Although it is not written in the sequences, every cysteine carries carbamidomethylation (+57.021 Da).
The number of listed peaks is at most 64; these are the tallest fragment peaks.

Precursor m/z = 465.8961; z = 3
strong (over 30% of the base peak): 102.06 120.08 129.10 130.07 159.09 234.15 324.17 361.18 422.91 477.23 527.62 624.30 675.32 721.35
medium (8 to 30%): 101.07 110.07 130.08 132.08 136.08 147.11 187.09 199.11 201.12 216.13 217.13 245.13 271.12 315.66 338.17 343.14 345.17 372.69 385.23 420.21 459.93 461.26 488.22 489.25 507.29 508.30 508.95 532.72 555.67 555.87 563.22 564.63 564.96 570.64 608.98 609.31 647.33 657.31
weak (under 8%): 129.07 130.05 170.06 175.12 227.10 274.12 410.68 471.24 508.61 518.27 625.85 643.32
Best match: KSSWWPFGGESK
ID confidence: secure
PTMs: none; Elemental formula: C66H90N16O18; Monoisotopic mass: 1394.6619 Da; Precursor error: +3.3 ppm; Intensity explained: 57%; Cleavages seen: 8 of 11; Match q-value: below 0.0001; Precursor neutral mass: 1394.666 Da
Peak assignments:
147.11  y1
234.15  y2
420.21  y4
477.23  y5
624.30  y6
721.35  y7
361.18  y7++
216.13  b2
489.25  b4
245.13  b4++
675.32  b5
338.17  b5++
129.10  y1-H2O
130.08  y1-NH3
345.17  y3-H2O
199.11  b2-NH3
471.24  b4-H2O
657.31  b5-H2O
647.33  a5
274.12  internal SW
488.22  internal PFGGE
102.06  imm E
120.08  imm F
159.09  imm W

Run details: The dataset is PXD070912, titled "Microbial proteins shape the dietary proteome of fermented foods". Sample details: material: tempeh; extract: SDS lysate, S-Trap tryptic peptides. Proteolysis: trypsin. Note that the data were acquired on Orbitrap Exploris 480 with HCD fragmentation.